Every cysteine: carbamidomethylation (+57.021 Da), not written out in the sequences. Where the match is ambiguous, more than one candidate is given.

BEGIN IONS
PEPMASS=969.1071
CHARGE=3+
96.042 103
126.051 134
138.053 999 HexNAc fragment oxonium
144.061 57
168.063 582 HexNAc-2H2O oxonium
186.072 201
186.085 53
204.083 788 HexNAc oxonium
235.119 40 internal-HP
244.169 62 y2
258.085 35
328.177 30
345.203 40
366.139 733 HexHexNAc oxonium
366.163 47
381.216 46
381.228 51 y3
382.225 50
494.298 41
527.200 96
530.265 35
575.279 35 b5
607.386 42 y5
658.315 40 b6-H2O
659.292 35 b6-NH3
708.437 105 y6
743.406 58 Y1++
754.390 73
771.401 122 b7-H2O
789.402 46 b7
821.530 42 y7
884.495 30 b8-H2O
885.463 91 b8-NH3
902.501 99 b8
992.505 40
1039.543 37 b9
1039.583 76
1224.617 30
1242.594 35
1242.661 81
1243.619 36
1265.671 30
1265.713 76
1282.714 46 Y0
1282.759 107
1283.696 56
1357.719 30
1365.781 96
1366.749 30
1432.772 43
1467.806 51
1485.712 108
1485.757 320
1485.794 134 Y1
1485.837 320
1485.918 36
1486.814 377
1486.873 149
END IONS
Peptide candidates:
- AEFN[Glycan:HexNAc4Hex5]ITLIHPK (probable)
Calculated mass: 2904.2897 Da
Precursor error: +3.3 ppm
Intensity explained: 57%
Protein's organism: Homo sapiens
Precursor neutral mass: 2904.299 Da
Residues the ladder does not order: A1-N4, P10-K11

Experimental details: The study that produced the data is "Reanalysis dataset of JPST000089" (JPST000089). organism=Homo sapiens. Sample conditions: strain: TIG-120; material: dermal fibroblast cells. The peptides come from proteins digested with trypsin. The peptides were measured on TripleTOF 5600.